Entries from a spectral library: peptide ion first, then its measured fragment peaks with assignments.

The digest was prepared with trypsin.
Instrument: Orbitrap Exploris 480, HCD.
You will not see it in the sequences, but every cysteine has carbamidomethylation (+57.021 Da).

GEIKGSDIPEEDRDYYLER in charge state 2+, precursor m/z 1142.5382
(126.939, 948)
(126.952, 10000)
(126.994, 960)
(127.007, 9062)
(127.063, 1373)
(129.102, 1117)
(175.118, 4294) y1
(501.268, 545)
(687.328, 4133) b7
(721.309, 566)
(742.831, 902) y11 2+
(743.369, 5323) y5
(799.376, 9384) y12 2+
(800.406, 2070) b8
(858.386, 594) y6
(928.917, 1369) y15 2+
(986.503, 822)
(1014.498, 3146) y7
(1026.502, 807) b10
(1049.510, 3613) y17 2+
(1078.554, 2380)
(1112.525, 1155)
(1121.524, 675)
(1124.545, 912)
(1125.028, 932)
(1125.538, 1427)
(1129.519, 946) y8
(1133.540, 6047) p-H2O 2+
(1134.037, 9512) p-NH3 2+
(1134.519, 4718)
(1135.003, 943)
(1155.555, 702) b11
(1258.570, 691) y9
(1270.575, 2183) b12
(1467.630, 925) y11-NH3
(1484.668, 1131) y11
(1485.648, 681)
(1541.704, 3151) b14
(1597.746, 2598) y12
(2109.972, 1262) b18
Confidence in the match: 99%

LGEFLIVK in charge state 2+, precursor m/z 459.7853
(102.055, 717) imm. E
(104.053, 3447)
(120.081, 3162) imm. F
(129.102, 3838) y1-H2O
(130.086, 1312) y1-NH3
(136.076, 2561)
(143.118, 1212) a2
(147.113, 3291) y1
(149.045, 1285)
(171.112, 2954) b2
(173.128, 1602)
(183.149, 2920)
(187.144, 751)
(211.144, 1282)
(221.084, 1256)
(222.095, 2551)
(225.042, 1533)
(239.095, 1414)
(244.165, 787)
(246.181, 1409) y2
(260.196, 1364)
(267.116, 7173)
(295.106, 1216)
(299.061, 1166)
(334.139, 1096) int(GEF)
(359.265, 1345) y3
(437.772, 1008)
(447.224, 1775) b4
(470.334, 1720)
(494.313, 733)
(542.841, 3040)
(560.308, 1185) b5
(601.347, 1750)
(619.419, 2056) y5
(717.431, 769)
(746.444, 1926)
(748.458, 2440) y6
(805.480, 10000) y7
(821.449, 1687)
(874.540, 2678)
Confidence in the match: 99%

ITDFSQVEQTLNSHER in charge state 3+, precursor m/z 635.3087
(101.071, 1834) imm. Q
(120.081, 3379) imm. F
(129.102, 4302)
(136.075, 5843)
(143.117, 2188)
(147.113, 2679)
(171.113, 1716)
(175.119, 2725) y1
(185.165, 6015)
(187.144, 3716) a2
(207.112, 1930)
(213.159, 4479)
(215.139, 3000) b2
(216.098, 1963)
(235.108, 1612)
(242.149, 1471)
(257.076, 1587)
(385.135, 2268)
(514.303, 1445)
(602.362, 3302)
(626.837, 2216)
(642.293, 2010) y5
(669.410, 1549)
(701.432, 3086)
(714.349, 1905) y12 2+
(729.427, 2209)
(758.464, 2581)
(772.467, 4260)
(845.394, 1678) y14 2+
(856.424, 2472) y7
(873.475, 2118)
(880.401, 1828)
(885.549, 1683)
(895.919, 1800) y15 2+
(984.482, 1698) y8
(988.506, 4476)
(1028.520, 2287)
(1059.542, 10000)
(1113.528, 3450) y9
(1212.599, 1919) y10
Confidence in the match: 99%